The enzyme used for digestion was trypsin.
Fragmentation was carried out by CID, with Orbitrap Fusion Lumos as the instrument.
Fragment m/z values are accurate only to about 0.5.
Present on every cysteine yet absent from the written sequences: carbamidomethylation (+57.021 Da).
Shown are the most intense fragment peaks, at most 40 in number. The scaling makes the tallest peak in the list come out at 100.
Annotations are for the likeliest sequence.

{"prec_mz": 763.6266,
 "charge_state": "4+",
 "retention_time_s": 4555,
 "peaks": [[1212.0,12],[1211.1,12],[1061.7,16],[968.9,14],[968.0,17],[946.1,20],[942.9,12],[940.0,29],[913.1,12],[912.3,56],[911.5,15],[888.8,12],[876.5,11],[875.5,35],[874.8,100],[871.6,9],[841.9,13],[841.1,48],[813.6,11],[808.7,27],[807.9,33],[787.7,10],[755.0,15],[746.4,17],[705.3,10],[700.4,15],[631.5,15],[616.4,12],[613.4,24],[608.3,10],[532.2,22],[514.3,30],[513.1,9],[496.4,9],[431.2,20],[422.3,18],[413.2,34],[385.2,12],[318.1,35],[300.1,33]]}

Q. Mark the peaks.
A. {"422.3": "y4", "700.4": "y6 +YD", "813.6": "y7 +I", "911.5": "y16^2", "608.3": "y16^3", "968.0": "y17^2 +I", "1211.1": "y22^2", "807.9": "y22^3", "841.1": "y23^3 +V", "874.8": "y24^3 +T", "912.3": "y25^3 +L", "946.1": "y26^3 +T", "318.1": "b3 +TDT", "431.2": "b4 +L", "532.2": "b5 +T", "631.5": "b6 +V", "746.4": "b7 +D", "300.1": "b3-H2O", "413.2": "b4-H2O", "514.3": "b5-H2O", "613.4": "b6-H2O"}

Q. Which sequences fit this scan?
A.
  TDTLTVDGQDAIADVHETLDKIYDFAGK (prob. 99%)

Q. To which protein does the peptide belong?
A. Glucose-6-phosphate isomerase (pgi, A0A9X5R2Z1), residues 108 to 135.

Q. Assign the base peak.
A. Ion y24^3 is the peak at m/z 874.8: the last 24 residues (TVDGQDAIADVHETLDKIYDFAGK), charge 3+.